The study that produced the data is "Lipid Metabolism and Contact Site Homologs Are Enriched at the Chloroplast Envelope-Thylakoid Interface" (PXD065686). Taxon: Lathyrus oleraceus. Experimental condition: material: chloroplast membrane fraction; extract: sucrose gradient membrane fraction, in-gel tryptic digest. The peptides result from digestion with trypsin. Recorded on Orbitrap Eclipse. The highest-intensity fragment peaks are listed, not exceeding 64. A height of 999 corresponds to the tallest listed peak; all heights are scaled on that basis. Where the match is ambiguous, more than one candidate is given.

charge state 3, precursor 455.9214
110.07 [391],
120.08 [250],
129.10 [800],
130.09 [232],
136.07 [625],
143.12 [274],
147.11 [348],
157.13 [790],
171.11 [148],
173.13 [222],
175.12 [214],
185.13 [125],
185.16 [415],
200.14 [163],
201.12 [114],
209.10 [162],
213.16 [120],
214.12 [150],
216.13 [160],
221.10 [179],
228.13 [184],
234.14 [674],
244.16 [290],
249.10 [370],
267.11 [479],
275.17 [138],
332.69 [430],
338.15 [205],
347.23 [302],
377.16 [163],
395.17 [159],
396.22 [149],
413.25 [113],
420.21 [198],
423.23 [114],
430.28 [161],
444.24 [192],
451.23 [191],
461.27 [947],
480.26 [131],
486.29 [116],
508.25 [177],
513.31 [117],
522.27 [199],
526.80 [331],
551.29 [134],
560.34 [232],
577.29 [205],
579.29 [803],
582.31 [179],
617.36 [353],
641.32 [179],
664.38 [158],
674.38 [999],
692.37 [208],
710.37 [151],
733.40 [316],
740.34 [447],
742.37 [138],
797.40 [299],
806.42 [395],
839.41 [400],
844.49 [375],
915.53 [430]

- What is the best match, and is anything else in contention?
  ALEHAGLGGVNLSK
Probability: 0.99

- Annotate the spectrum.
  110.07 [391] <H immonium>,
120.08 [250] <?>,
129.10 [800] <y(1)-H2O>,
130.09 [232] <y(1)-NH3>,
136.07 [625] <?>,
143.12 [274] <internal-GL-CO>,
147.11 [348] <y(1)>,
157.13 [790] <a(2)>,
171.11 [148] <internal-GL>,
173.13 [222] <internal-LS-CO>,
175.12 [214] <?>,
185.13 [125] <b(2)>,
185.16 [415] <?>,
200.14 [163] <internal-NL-CO>,
201.12 [114] <internal-LS>,
209.10 [162] <internal-HA>,
213.16 [120] <?>,
214.12 [150] <internal-VN>,
216.13 [160] <y(2)-H2O>,
221.10 [179] <?>,
228.13 [184] <internal-NL>,
234.14 [674] <y(2)>,
244.16 [290] <?>,
249.10 [370] <internal-EH-H2O>,
267.11 [479] <internal-EH>,
275.17 [138] <?>,
332.69 [430] <?>,
338.15 [205] <internal-EHA>,
347.23 [302] <y(3)>,
377.16 [163] <?>,
395.17 [159] <internal-EHAG>,
396.22 [149] <?>,
413.25 [113] <?>,
420.21 [198] <?>,
423.23 [114] <a(4)>,
430.28 [161] <?>,
444.24 [192] <y(4)-NH3>,
451.23 [191] <b(4)>,
461.27 [947] <y(4)>,
480.26 [131] <?>,
486.29 [116] <?>,
508.25 [177] <?>,
513.31 [117] <?>,
522.27 [199] <b(5)>,
526.80 [331] <y(11)++>,
551.29 [134] <a(6)>,
560.34 [232] <y(5)>,
577.29 [205] <?>,
579.29 [803] <b(6)>,
582.31 [179] <y(12)-H2O++>,
617.36 [353] <y(6)>,
641.32 [179] <?>,
664.38 [158] <a(7)>,
674.38 [999] <y(7)>,
692.37 [208] <b(7)>,
710.37 [151] <?>,
733.40 [316] <?>,
740.34 [447] <?>,
742.37 [138] <?>,
797.40 [299] <?>,
806.42 [395] <b(9)>,
839.41 [400] <?>,
844.49 [375] <y(9)>,
915.53 [430] <y(10)>

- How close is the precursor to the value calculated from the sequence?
  Error in ppm: +0.8 (calculated m/z 455.9210).

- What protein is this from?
  3-oxoacyl-[acyl-carrier-protein] synthase I, chloroplastic (KIW84_072307, A0A9D4VL38, Pisum sativum), residues 158 to 171.

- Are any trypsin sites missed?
  Missed cleavages: none.

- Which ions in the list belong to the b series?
  b2, b4, b5, b6, b7 and b9.